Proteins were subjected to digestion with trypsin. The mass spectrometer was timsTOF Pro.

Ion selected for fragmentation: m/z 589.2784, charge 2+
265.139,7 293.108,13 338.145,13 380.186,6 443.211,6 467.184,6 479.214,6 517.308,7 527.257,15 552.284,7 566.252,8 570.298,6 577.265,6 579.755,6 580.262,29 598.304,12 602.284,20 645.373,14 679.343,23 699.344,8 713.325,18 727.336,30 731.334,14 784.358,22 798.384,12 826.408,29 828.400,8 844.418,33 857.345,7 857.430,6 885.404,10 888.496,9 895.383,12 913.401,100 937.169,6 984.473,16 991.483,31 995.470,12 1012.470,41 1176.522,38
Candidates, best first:
- DAFLEHAEVF (almost certain)
Molecular formula: C55H76N12O17; Calculated monoisotopic mass: 1176.5451 Da; Precursor error: -2.5 ppm; Intensity explained: 57%; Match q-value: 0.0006; Observed mass: 1176.542 Da
Peak assignments: [(602.28, "y5"), (731.33, "y6"), (844.42, "y7"), (991.48, "y8"), (713.33, "b6"), (784.36, "b7"), (913.40, "b8"), (1012.47, "b9"), (826.41, "y7-H2O"), (895.38, "b8-H2O"), (885.40, "a8"), (984.47, "a9"), (338.15, "internal EHA"), (467.18, "internal EHAE"), (527.26, "internal FLEH")]